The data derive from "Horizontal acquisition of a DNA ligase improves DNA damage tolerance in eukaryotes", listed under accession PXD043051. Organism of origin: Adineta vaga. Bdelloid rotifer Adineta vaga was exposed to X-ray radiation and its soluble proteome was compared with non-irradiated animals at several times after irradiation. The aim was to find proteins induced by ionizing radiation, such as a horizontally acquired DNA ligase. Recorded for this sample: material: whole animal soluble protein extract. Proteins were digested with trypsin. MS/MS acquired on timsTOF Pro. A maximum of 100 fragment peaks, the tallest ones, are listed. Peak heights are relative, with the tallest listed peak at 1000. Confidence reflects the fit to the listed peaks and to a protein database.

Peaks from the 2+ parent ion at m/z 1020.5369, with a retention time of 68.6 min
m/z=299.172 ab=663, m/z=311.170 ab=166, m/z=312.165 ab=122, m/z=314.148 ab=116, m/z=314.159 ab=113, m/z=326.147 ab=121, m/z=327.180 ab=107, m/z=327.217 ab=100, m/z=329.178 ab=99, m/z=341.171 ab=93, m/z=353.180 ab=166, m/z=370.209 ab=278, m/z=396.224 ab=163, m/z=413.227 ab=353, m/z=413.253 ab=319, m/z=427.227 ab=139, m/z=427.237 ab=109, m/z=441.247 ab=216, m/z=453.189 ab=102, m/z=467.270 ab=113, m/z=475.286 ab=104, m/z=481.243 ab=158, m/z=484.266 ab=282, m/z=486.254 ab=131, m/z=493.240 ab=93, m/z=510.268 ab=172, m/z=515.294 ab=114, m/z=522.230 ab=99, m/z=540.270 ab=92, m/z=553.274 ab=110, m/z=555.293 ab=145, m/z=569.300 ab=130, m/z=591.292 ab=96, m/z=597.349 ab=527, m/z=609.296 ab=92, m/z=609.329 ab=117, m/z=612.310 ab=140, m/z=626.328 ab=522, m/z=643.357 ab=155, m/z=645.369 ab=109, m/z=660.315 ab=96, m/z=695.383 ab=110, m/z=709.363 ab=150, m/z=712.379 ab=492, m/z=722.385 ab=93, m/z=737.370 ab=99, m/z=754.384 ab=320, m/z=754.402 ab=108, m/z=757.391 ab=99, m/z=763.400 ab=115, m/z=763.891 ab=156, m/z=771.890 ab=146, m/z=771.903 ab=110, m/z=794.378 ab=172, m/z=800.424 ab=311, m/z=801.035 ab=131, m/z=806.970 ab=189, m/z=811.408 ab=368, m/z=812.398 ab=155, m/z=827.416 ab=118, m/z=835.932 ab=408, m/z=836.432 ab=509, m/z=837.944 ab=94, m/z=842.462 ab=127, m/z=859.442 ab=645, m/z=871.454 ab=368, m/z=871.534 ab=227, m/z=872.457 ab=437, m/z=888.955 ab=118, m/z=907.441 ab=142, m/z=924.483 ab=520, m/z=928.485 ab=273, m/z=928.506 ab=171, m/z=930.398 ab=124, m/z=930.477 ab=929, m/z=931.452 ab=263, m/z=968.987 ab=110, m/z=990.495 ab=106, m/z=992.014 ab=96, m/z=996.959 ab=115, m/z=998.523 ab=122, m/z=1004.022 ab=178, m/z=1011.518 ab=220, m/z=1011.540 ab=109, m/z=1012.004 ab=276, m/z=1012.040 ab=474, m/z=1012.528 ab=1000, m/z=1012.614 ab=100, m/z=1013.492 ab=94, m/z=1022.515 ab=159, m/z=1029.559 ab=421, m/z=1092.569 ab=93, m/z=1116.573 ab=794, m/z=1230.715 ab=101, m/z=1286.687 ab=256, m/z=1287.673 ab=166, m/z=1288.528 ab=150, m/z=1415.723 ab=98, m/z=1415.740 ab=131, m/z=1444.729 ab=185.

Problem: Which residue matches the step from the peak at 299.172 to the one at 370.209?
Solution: The observed gap, 71.037, agrees with the residue mass of alanine (A), 71.037.

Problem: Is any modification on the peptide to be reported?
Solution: No reportable modification.

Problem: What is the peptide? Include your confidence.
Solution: ANLAAGQQGLSVAFDLATHR
Reliability: very high

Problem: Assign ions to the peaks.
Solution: y9-NH3 at 1012.528; y8 at 930.477; y10 at 1116.573; b3 at 299.172; y7 at 859.442; y5 at 597.349; b7 at 626.328; b10 at 924.483; y16++ isotope at 836.432; y6 at 712.379; y9 at 1029.559; y16++ at 835.932; b9 at 811.408; y17++ at 871.454; y3 at 413.227; b8 at 754.384; a5 at 413.253; y15++ at 800.424; y4 at 484.266; b4 at 370.209; y12 at 1286.687; b11 at 1011.518; b5 at 441.247; b9-NH3 at 794.378; b4-NH3 at 353.180; b6-NH3 at 481.243; internal QQGL at 427.227; y16-NH3++ at 827.416; internal GQQ at 314.148; y14-NH3++ at 763.400; y14++ at 771.903; precursor-H2O++ at 1011.540; b8-NH3 at 737.370; b12-H2O at 1092.569; b7-NH3 at 609.296

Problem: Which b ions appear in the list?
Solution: b3, b4, b5, b7, b8, b9, b10 and b11.

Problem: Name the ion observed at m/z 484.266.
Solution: Peak at m/z 484.266, assigned y4: the last 4 residues (ATHR), charge 1+.

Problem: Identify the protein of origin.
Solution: methylmalonyl-CoA mutase (OXD698_LOCUS15345, A0A818Y3E0, Adineta steineri), residues 114 to 133; it is shared, with other genes numbering 6.